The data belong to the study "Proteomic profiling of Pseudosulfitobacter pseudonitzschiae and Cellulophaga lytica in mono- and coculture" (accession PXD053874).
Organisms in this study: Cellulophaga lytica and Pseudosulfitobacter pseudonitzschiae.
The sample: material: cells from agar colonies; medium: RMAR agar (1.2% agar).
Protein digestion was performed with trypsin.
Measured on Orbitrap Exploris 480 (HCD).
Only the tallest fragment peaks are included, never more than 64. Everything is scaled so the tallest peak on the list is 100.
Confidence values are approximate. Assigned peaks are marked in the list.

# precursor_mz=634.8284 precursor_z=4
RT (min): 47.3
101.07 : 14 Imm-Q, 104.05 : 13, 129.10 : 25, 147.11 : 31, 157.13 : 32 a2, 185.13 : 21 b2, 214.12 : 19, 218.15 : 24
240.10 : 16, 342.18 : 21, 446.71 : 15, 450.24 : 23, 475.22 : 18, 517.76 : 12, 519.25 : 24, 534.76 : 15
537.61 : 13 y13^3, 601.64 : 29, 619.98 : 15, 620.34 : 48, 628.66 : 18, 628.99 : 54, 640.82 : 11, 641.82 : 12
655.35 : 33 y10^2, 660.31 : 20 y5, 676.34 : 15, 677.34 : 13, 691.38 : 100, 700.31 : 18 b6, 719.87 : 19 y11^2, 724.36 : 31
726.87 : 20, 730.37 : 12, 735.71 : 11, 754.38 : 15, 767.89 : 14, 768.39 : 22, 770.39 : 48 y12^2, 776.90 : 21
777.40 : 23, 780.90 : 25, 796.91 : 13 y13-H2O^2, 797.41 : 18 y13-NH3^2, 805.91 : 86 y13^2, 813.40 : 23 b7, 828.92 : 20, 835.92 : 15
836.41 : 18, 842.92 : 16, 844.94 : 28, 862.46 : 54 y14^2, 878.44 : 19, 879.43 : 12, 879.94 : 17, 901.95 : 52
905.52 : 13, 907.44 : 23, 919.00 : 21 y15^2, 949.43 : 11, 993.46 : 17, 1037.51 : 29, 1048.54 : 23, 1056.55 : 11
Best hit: LAEQEELIATEFLNKFSHFNR
Confidence: very likely
Precursor error: +3.4 ppm
Matched intensity: 28%
Backbone bonds with an ion: 8 of 20
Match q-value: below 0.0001
Protein match: DUF2723 domain-containing protein (Celly_1849, F0RCH5)
Residues whose order the peaks leave open: L1-A2, E3-E6, F12-F16, S17-R21